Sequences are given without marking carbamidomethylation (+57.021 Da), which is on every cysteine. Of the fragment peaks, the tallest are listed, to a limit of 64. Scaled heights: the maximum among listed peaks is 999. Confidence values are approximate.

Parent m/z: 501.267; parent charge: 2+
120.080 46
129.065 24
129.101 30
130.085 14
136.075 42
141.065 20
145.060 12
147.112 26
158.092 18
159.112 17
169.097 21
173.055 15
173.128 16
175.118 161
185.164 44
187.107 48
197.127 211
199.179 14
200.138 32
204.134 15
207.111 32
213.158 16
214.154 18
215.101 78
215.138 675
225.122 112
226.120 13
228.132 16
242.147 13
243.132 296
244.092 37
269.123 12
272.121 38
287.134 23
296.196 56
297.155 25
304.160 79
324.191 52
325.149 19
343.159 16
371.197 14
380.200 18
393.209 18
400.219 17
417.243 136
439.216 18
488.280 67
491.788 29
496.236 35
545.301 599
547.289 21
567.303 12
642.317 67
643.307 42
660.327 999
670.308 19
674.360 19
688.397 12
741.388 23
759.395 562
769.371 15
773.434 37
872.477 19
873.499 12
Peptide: ELVDGAIER (very strong)
PTMs: none | Formula: C42H72N12O16 | Backbone bonds with an ion: 8 of 8 | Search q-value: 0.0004 | Precursor neutral mass: 1000.519 Da
Annotation:
ion	m/z
y1	175.118
y2	304.160
y3	417.243
y4	488.280
y5	545.301
y6	660.327
y7	759.395
y7^2+	380.200
y8	872.477
b2	243.132
y1-17	158.092
y2-17	287.134
y3-17	400.219
y6-18	642.317
y6-17	643.307
y7-18	741.388
y7-18^2+	371.197
b2-18	225.122
b3-18	324.191
b4-18	439.216
b5-18	496.236
a2	215.138
int(GA)	129.065
int(DG-28)	145.060
int(DG)	173.055
int(LV-28)	185.164
int(VD-28)	187.107
int(LV)	213.158
int(VD)	215.101
int(GAI)	242.147
int(DGA)	244.092
int(VDG)	272.121
int(VDGA)	343.159

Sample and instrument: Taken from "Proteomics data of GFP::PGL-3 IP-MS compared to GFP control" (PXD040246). The sample analysed here came from Caenorhabditis elegans. The digesting enzyme was trypsin. Peptides were fragmented with HCD and the spectra were recorded on Orbitrap Exploris 480.